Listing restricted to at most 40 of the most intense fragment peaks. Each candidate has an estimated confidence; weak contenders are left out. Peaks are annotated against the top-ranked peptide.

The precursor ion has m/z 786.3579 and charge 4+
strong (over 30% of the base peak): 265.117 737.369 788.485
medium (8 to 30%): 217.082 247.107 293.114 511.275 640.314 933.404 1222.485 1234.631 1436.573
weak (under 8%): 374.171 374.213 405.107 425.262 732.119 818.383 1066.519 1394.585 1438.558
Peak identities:
737.369 → y6
933.404 → b8
1436.573 → b12
1222.485 → b10
640.314 → y5
511.275 → y4
217.082 → int(SE)
1234.631 → y11
1066.519 → y9
374.213 → y3
405.107 → int(EDC[Carbamidomethyl])
818.383 → b7
Best candidate: RLC[Carbamidomethyl]ASTEDC[Carbamidomethyl]EVDPSKC[Carbamidomethyl]PASELPEHQAR [90%]
Mods: carbamidomethylation on C3, carbamidomethylation on C9 and carbamidomethylation on C16; Calculated monoisotopic mass: 3141.3914 Da; Precursor mass error: +3.5 ppm; Matched intensity: 61%; Taxon: Homo sapiens; Precursor neutral mass: 3141.402 Da

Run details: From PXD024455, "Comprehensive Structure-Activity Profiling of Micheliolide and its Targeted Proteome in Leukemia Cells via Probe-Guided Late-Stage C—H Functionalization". The sample was obtained from Homo sapiens. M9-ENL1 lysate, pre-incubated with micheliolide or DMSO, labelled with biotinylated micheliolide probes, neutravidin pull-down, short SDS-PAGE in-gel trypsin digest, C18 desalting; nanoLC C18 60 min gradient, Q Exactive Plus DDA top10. Sample conditions: strain: M9-ENL1; material: cell lysate; extract: neutravidin pull-down with biotinylated micheliolide probe. The proteins had been digested by trypsin. Spectra were recorded on Q Exactive Plus using HCD fragmentation.